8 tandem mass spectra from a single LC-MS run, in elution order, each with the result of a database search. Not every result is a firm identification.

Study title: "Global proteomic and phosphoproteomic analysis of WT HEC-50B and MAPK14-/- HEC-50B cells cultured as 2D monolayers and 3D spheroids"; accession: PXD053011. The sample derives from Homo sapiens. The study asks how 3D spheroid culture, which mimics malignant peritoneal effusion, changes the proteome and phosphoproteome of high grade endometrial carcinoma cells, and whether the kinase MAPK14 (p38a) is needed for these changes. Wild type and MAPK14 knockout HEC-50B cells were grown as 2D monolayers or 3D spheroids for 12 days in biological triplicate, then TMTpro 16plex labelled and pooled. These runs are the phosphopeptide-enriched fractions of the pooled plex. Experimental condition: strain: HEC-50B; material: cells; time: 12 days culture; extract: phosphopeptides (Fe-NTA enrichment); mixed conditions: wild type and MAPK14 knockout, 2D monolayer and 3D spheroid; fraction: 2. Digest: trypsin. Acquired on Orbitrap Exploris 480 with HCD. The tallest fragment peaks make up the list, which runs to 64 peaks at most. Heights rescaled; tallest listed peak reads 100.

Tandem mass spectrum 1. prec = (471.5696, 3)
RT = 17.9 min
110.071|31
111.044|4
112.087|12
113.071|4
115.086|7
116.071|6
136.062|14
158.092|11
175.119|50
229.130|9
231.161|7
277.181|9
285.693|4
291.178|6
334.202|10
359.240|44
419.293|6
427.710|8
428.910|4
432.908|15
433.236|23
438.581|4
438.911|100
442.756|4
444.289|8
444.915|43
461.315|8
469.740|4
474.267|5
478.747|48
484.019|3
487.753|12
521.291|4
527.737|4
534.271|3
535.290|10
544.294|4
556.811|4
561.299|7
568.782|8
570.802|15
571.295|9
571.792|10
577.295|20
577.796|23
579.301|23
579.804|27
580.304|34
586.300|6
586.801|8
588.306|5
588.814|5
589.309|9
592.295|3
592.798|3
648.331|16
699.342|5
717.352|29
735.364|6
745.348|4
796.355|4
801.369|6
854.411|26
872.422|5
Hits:
* [+304.2071]-RHS[+79.9663]SSDLAR	0.99
Fragment annotation: 110.071 -> imm. H, 112.087 -> imm. R-NH3, 158.092 -> y1-NH3, 175.119 -> y1, 229.130 -> y2-NH3, 231.161 -> b1++, 291.178 -> b2-NH3++, 334.202 -> b3-H3PO4++, 359.240 -> y3, 427.710 -> y8-H3PO4++, 438.911 -> prec-H3PO4+++, 461.315 -> b1, 474.267 -> y4, 478.747 -> b6-H3PO4++, 527.737 -> b6++, 535.290 -> b7-H3PO4++, 561.299 -> y5, 570.802 -> b8-H3PO4++, 648.331 -> y6, 717.352 -> y7-H3PO4, 854.411 -> y8-H3PO4

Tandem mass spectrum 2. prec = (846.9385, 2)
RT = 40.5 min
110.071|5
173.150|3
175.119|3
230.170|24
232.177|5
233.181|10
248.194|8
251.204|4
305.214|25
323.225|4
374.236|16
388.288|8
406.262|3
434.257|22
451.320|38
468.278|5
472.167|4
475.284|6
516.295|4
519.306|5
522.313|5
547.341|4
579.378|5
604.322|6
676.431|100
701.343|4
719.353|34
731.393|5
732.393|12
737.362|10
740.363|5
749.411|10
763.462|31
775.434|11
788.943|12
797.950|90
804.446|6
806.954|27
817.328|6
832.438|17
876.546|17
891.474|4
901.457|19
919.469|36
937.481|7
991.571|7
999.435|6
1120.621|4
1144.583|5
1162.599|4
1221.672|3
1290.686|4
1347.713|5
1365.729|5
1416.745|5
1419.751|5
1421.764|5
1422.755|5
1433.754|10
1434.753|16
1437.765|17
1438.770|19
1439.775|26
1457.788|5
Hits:
* [+304.2071]-S[+79.9663]TEDLSPQK[+304.2071]	0.98
Fragment annotation: 305.214 -> intact tag, 451.320 -> y1, 475.284 -> b2-H3PO4, 579.378 -> y2, 604.322 -> b3-H3PO4, 676.431 -> y3, 719.353 -> b4-H3PO4, 763.462 -> y4, 797.950 -> prec-H3PO4++, 817.328 -> b4, 832.438 -> b5-H3PO4, 876.546 -> y5, 919.469 -> b6-H3PO4, 991.571 -> y6, 999.435 -> b6-H2O, 1120.621 -> y7, 1144.583 -> b8-H3PO4, 1221.672 -> y8

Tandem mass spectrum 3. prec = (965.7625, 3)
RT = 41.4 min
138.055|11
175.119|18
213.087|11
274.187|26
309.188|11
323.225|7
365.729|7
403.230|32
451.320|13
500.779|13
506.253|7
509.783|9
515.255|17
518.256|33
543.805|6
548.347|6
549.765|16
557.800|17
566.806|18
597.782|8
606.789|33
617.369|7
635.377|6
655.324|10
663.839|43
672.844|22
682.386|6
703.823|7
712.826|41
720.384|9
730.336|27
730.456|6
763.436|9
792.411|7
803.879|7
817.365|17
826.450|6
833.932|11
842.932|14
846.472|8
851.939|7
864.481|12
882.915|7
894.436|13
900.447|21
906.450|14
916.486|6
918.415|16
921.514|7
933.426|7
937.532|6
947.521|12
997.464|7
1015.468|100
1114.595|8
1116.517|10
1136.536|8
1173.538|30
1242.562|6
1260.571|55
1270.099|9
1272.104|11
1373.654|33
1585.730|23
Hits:
* [+304.2071]-SRS[+79.9663]LSNS[+79.9663]NPDISGTPTSPDDEVR	0.55
* [+304.2071]-SRS[+79.9663]LS[+79.9663]NSNPDISGTPTSPDDEVR	0.30
* [+304.2071]-S[+79.9663]RSLSNS[+79.9663]NPDISGTPTSPDDEVR	0.10
* [+304.2071]-S[+79.9663]RSLS[+79.9663]NSNPDISGTPTSPDDEVR	0.05
Fragment annotation for the leading candidate: 175.119 -> y1, 213.087 -> int(PD), 274.187 -> y2, 309.188 -> b3-H3PO4++, 365.729 -> b4-H3PO4++, 403.230 -> y3, 506.253 -> b6-H2O++, 515.255 -> b6++, 518.256 -> y4, 548.347 -> b2, 549.765 -> b7-H3PO4++, 606.789 -> b8-H3PO4++, 617.369 -> b3-H3PO4, 712.826 -> b10-H3PO4++, 730.336 -> y6, 730.456 -> b4-H3PO4, 817.365 -> y7, 918.415 -> y8, 997.464 -> y9-H2O, 1015.468 -> y9, 1116.517 -> y10, 1173.538 -> y11, 1242.562 -> y12-H2O, 1260.571 -> y12, 1373.654 -> y13, 1585.730 -> y15

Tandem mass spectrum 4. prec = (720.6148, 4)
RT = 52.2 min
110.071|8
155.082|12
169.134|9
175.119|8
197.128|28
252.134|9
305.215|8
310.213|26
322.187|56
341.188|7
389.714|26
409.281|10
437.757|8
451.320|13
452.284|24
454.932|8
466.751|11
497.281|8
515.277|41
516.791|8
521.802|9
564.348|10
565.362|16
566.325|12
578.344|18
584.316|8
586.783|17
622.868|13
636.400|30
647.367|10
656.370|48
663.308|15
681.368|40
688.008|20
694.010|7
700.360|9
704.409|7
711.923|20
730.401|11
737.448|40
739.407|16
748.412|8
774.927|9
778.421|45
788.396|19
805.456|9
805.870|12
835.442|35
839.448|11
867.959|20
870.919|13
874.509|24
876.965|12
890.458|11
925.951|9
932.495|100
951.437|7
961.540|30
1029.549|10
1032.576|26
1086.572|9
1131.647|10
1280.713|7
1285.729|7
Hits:
* [+304.2071]-AADRLPNLSS[+79.9663]PSAEGPPGPPSGPAPR	0.80
* [+304.2071]-AADRLPNLS[+79.9663]SPSAEGPPGPPSGPAPR	0.20
Fragment annotation for the leading candidate: 155.082 -> int(GP), 175.119 -> y1, 252.134 -> int(GPP), 305.215 -> intact tag, 341.188 -> y7++, 389.714 -> y8++, 466.751 -> y10++, 497.281 -> y5, 515.277 -> y11++, 521.802 -> b7++, 578.344 -> b8++, 584.316 -> y6, 656.370 -> b10-H3PO4++, 681.368 -> y7, 748.412 -> b12-H3PO4++, 778.421 -> y8, 788.396 -> b12-H2O++, 835.442 -> y9, 876.965 -> b15-H3PO4++, 925.951 -> b15++, 932.495 -> y10, 1029.549 -> y11, 1086.572 -> y12

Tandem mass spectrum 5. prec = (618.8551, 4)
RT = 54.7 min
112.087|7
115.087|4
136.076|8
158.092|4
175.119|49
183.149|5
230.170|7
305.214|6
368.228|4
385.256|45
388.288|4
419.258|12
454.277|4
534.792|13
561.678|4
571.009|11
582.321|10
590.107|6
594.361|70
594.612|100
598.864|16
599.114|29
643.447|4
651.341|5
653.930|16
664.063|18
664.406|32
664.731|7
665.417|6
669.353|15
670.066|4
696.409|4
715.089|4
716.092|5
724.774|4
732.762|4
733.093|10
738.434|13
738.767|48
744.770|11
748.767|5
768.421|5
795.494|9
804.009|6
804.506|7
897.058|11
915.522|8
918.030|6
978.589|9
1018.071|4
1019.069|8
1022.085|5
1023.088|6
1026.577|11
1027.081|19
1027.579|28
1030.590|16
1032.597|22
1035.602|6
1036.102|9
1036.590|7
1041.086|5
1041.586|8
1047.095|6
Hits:
* [+304.2071]-NYSVGSRPLK[+304.2071]PLS[+79.9663]PLR	0.99
Fragment annotation: 112.087 -> imm. R-NH3, 136.076 -> imm. Y, 158.092 -> y1-NH3, 175.119 -> y1, 305.214 -> intact tag, 368.228 -> y3-NH3, 385.256 -> y3, 419.258 -> b1, 454.277 -> y4-H3PO4, 534.792 -> b7++, 571.009 -> b10+++, 582.321 -> b2, 594.361 -> prec-H3PO4++++, 594.612 -> prec-H3PO4++++ 13C, 643.447 -> int(PLK[+304.2071]), 651.341 -> b3-H2O, 653.930 -> y9-H3PO4++, 669.353 -> b3, 768.421 -> b4, 804.009 -> y12-H3PO4++, 804.506 -> y12-H3PO4++ 13C, 897.058 -> y14-H3PO4++, 978.589 -> y15-H3PO4++, 1019.069 -> y15-NH3++, 1027.579 -> y15++

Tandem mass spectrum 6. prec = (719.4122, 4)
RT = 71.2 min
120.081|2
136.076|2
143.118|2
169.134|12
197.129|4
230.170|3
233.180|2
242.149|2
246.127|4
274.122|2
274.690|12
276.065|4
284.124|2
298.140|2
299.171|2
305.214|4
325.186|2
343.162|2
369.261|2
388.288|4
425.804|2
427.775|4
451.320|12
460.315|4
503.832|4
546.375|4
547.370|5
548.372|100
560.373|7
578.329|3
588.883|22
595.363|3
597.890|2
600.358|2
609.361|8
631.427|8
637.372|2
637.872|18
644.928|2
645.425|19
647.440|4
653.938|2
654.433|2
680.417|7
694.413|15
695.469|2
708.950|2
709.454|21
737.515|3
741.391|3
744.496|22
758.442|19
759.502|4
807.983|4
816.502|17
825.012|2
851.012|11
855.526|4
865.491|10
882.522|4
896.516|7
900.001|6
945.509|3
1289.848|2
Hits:
* [+304.2071]-K[+304.2071]LS[+79.9663]SIGIQVDC[+57.0215]IQPVPK[+304.2071]	0.90
* [+304.2071]-K[+304.2071]LSS[+79.9663]IGIQVDC[+57.0215]IQPVPK[+304.2071]	0.05
Fragment annotation for the leading candidate: 169.134 -> int(PV-CO), 197.129 -> int(PV), 242.149 -> int(IQ), 246.127 -> int(C[+57.0215]I-CO), 274.122 -> int(C[+57.0215]I), 274.690 -> y2++, 276.065 -> int(DC[+57.0215]), 299.171 -> int(GIQ), 305.214 -> intact tag, 325.186 -> int(QPV), 343.162 -> int(QVD), 369.261 -> b1++, 425.804 -> b2++, 451.320 -> y1, 460.315 -> b3-H3PO4++, 503.832 -> b4-H3PO4++, 548.372 -> y2, 560.373 -> b5-H3PO4++, 588.883 -> b6-H3PO4++, 600.358 -> b5-H2O++, 609.361 -> b5++, 637.872 -> b6++, 645.425 -> b7-H3PO4++, 647.440 -> y3, 694.413 -> b7++, 709.454 -> b8-H3PO4++, 737.515 -> b1, 744.496 -> y4, 758.442 -> b8++, 807.983 -> b9++, 816.502 -> b10-H3PO4++, 855.526 -> y5-NH3, 865.491 -> b10++, 896.516 -> b11-H3PO4++, 945.509 -> b11++, 1289.848 -> b7-H3PO4

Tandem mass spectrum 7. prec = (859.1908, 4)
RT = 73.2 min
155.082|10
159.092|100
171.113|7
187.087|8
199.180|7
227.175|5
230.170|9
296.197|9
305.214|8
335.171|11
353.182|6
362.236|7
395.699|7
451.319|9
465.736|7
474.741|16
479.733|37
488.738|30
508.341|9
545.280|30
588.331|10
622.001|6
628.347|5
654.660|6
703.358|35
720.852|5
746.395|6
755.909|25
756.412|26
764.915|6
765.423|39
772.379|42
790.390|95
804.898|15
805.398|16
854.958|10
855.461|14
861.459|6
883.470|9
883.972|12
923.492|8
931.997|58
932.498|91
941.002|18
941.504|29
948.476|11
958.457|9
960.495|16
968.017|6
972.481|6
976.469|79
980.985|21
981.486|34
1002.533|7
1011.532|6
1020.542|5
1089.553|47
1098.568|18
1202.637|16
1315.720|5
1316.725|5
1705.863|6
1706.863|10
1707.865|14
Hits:
* [+304.2071]-GPEDSWLLLSAPGPTPAS[+79.9663]PRPASPC[+57.0215]GK[+304.2071]	0.55
* [+304.2071]-GPEDSWLLLSAPGPTPASPRPAS[+79.9663]PC[+57.0215]GK[+304.2071]	0.45
Fragment annotation for the leading candidate: 155.082 -> int(PG), 159.092 -> imm. W, 199.180 -> int(LL-CO), 227.175 -> int(LL), 305.214 -> intact tag, 353.182 -> int(PGPT), 362.236 -> b1, 451.319 -> y1, 508.341 -> y2, 588.331 -> b3, 628.347 -> y9-H2O++, 703.358 -> b4, 720.852 -> y10++, 755.909 -> y12-H3PO4++, 756.412 -> y12-H3PO4++ 13C, 765.423 -> y4, 772.379 -> b5-H2O, 790.390 -> b5, 804.898 -> y12++, 805.398 -> y12++ 13C, 854.958 -> y14-H3PO4++, 855.461 -> y14-H3PO4++ 13C, 883.470 -> y15-H3PO4++, 883.972 -> y15-H3PO4++ 13C, 923.492 -> y6, 931.997 -> y16-H3PO4++, 932.498 -> y16-H3PO4++ 13C, 948.476 -> a6, 958.457 -> b6-H2O, 976.469 -> b6, 980.985 -> y16++, 981.486 -> y16++ 13C, 1002.533 -> y7-H2O, 1020.542 -> y7, 1089.553 -> b7, 1202.637 -> b8, 1315.720 -> b9, 1316.725 -> b9 13C

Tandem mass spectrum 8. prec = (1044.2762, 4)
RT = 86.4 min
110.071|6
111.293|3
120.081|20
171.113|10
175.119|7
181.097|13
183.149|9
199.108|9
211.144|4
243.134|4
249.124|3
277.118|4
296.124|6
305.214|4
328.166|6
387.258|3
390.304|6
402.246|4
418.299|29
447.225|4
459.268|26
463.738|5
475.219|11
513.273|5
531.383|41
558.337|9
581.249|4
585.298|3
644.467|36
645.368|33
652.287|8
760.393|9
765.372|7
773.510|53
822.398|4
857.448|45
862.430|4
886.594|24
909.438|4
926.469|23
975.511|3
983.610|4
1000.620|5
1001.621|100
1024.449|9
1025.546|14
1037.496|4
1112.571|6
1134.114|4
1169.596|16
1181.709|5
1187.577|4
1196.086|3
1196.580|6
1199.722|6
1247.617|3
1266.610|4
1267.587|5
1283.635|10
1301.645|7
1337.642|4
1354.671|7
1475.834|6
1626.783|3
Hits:
* [+304.2071]-LILELDPTFEPIPTHMNALGSQANGSVS[+79.9663]PDSVGGGLR	0.99
Fragment annotation: 110.071 -> imm. H, 120.081 -> imm. F, 171.113 -> int(LG), 175.119 -> y1, 181.097 -> int(PT-H2O), 183.149 -> int(PI-CO), 199.108 -> int(PT), 211.144 -> int(PI), 243.134 -> int(LE), 249.124 -> int(TF), 277.118 -> int(FE), 305.214 -> intact tag, 390.304 -> a1, 402.246 -> y4, 418.299 -> b1, 459.268 -> y5, 463.738 -> y10-H3PO4++, 475.219 -> int(PTFE), 513.273 -> y11-H3PO4++, 531.383 -> b2, 558.337 -> y6, 581.249 -> int(PTHMN), 585.298 -> y13-H3PO4++, 644.467 -> b3, 645.368 -> y7, 652.287 -> int(PTHMNA), 760.393 -> y8, 773.510 -> b4, 857.448 -> y9, 886.594 -> b5, 926.469 -> y10-H3PO4, 983.610 -> b6-H2O, 1001.621 -> b6, 1024.449 -> y10, 1025.546 -> y11-H3PO4, 1112.571 -> y12-H3PO4, 1169.596 -> y13-H3PO4, 1181.709 -> b8-H2O, 1196.086 -> y25-H3PO4++, 1196.580 -> y25-H3PO4++ 13C, 1199.722 -> b8, 1283.635 -> y14-H3PO4, 1354.671 -> y15-H3PO4, 1475.834 -> b10, 1626.783 -> y18-H3PO4